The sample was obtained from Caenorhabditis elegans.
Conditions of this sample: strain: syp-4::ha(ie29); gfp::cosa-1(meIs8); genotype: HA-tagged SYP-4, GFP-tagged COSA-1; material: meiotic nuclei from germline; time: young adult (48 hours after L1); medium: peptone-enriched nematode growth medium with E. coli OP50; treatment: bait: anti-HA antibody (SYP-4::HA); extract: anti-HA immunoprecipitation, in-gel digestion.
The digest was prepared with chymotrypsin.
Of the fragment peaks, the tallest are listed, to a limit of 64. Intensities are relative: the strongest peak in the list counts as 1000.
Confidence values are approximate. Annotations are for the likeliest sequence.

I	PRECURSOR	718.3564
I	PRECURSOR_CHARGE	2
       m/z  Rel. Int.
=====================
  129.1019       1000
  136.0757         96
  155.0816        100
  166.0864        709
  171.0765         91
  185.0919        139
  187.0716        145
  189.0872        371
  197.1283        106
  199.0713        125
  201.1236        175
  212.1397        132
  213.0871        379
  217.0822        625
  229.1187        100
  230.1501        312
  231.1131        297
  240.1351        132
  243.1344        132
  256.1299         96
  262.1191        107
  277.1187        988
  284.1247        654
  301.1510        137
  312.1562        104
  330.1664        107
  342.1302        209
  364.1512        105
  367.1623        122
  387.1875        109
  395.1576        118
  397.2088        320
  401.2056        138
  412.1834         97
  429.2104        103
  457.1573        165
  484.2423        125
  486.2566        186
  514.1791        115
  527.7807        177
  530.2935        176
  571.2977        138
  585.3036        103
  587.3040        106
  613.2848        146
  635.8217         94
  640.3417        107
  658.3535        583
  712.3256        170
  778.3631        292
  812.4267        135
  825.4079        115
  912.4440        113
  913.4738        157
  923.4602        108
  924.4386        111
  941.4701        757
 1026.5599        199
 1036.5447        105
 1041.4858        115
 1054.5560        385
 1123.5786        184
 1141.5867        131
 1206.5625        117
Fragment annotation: y1 166.0864 | y7 778.3631 | y11 1206.5625 | b2 230.1501 | b5 530.2935 | b6 658.3535 | b8 812.4267 | b9 941.4701 | b10 1054.5560 | b10^2 527.7807 | b11 1141.5867 | b11^2 571.2977 | b12^2 635.8217 | y2-H2O 277.1187 | y3-H2O 364.1512 | b2-H2O 212.1397 | b6-H2O 640.3417 | b9-H2O 923.4602 | b9-NH3 924.4386 | b10-H2O 1036.5447 | b11-H2O 1123.5786 | a9 913.4738 | a10 1026.5599 | internal PG 155.0816 | internal GE 187.0716 | internal SE-CO 189.0872 | internal SE-H2O 199.0713 | internal LS 201.1236 | internal SE 217.0822 | internal EL 243.1344 | internal PGE 284.1247 | internal KGD 301.1510 | internal ELS-H2O 312.1562 | internal ELS 330.1664 | internal GELS 387.1875 | internal PGEL 397.2088 | internal QPGE 412.1834 | internal KGDQ 429.2104 | internal PGELS 484.2423 | internal PGELSE 613.2848
Best match: TKKGDQPGELSEF (firm, 99%)
PTMs: none; Monoisotopic mass: 1434.6991 Da; Precursor error: -0.6 ppm; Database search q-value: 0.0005; Taxon: Caenorhabditis elegans; Observed mass: 1434.698 Da